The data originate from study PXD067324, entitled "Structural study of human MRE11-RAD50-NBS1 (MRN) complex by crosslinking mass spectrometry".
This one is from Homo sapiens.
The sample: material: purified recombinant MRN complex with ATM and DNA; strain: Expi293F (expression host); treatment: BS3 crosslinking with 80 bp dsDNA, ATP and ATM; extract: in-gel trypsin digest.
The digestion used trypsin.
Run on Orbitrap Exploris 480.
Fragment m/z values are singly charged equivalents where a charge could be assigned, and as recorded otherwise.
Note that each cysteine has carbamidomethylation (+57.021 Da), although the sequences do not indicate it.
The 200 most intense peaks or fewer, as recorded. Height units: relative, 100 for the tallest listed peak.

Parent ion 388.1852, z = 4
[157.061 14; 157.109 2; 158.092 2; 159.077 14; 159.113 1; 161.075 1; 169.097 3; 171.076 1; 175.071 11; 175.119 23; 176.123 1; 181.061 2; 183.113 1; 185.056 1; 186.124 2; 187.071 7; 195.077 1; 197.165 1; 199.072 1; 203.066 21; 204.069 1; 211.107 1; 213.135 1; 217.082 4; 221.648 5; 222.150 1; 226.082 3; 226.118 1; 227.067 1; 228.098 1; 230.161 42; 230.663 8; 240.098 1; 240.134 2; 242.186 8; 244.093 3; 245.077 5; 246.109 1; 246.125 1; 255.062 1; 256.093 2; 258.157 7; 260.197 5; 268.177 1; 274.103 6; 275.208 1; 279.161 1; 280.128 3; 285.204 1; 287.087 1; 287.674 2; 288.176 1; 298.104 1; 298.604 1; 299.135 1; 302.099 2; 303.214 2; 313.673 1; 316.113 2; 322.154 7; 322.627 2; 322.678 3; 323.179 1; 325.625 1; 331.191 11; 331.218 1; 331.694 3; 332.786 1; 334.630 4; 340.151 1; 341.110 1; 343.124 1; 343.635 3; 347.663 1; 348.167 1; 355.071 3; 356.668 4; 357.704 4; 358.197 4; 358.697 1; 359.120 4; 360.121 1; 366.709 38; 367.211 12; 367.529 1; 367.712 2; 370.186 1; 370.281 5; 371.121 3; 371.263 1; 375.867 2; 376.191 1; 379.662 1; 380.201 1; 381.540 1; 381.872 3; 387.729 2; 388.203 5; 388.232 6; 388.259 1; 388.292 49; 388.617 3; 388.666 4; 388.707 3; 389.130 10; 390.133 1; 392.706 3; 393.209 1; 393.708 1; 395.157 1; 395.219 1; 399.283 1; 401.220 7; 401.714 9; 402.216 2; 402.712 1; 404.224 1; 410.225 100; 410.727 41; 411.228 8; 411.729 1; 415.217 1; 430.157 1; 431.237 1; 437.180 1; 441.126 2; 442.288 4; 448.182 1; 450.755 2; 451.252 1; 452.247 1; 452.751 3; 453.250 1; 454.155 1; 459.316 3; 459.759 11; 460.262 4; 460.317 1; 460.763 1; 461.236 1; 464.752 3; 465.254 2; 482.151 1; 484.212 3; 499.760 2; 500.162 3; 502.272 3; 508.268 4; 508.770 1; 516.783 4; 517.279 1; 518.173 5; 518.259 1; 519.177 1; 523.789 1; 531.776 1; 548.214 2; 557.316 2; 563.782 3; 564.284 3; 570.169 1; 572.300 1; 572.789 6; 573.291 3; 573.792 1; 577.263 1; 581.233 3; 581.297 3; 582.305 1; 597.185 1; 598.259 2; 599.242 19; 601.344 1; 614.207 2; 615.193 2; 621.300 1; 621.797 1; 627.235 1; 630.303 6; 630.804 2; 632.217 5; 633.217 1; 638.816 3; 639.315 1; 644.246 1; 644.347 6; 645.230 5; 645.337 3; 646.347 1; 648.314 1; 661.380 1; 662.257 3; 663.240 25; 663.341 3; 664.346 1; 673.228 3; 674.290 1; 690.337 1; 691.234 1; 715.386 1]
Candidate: SDADENVSASDKRR
Conf.: confident, 99%
Runners-up: none found
Elemental formula: C59H100N22O27
Calculated mass: 1548.7128 Da
Precursor error: -0.7 ppm
Explained intensity: 61%
Cleavages seen: 12 of 13
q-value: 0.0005
Protein: DNA repair protein RAD50 (RAD50, Q92878)
Protein positions: 1167-1180
Organism: Homo sapiens
Neutral mass: 1548.712 Da
Order not fixed by the main ion series: S1-D2
Fragment ions: 175.12 y1; 331.22 y2; 459.32 y3; 230.16 y3^2; 287.67 y4^2; 661.38 y5; 331.19 y5^2; 366.71 y6^2; 410.23 y7^2; 459.76 y8^2; 516.78 y9^2; 581.30 y10^2; 638.82 y11^2; 203.07 b2; 274.10 b3; 518.17 b5; 632.22 b6; 157.11 y1-18; 158.09 y1-17; 442.29 y3-17; 221.65 y3-17^2; 557.32 y4-17; 279.16 y4-17^2; 644.35 y5-17; 322.68 y5-17^2; 715.39 y6-17; 357.70 y6-18^2; 358.20 y6-17^2; 401.22 y7-18^2; 401.71 y7-17^2; 450.76 y8-18^2; 508.27 y9-17^2; 572.30 y10-18^2; 572.79 y10-17^2; 630.30 y11-17^2; 185.06 b2-18; 256.09 b3-18; 371.12 b4-18; 500.16 b5-18; 614.21 b6-18; 615.19 b6-17; 175.07 a2; 246.11 a3; 159.08 SA internal; 187.07 DA internal; 217.08 DE-28 internal; 226.08 EN-18 internal; 227.07 DE-18 internal; 244.09 EN internal; 245.08 DE internal; 285.20 KR internal; 298.10 ADE-18 internal; 302.10 DAD internal; 316.11 ADE internal; 341.11 DEN-18 internal; 359.12 DEN internal; 430.16 ADEN internal; 176.12 y1+i; 204.07 b2+i; 222.15 y3-17^2+i; 230.66 y3^2+i; 288.18 y4^2+i; 323.18 y5-17^2+i; 331.69 y5^2+i; 358.70 y6-17^2+i; 360.12 DEN internal+i; 367.21 y6^2+i; 367.71 y6^2+2i; 402.22 y7-17^2+i; 410.73 y7^2+i; 411.23 y7^2+2i; 411.73 y7^2+3i; 460.26 y8^2+i; 460.32 y3+i; 460.76 y8^2+2i; 508.77 y9-17^2+i; 517.28 y9^2+i; 519.18 b5+i; 573.29 y10-17^2+i; 573.79 y10-17^2+2i; 630.80 y11-17^2+i; 633.22 b6+i; 639.32 y11^2+i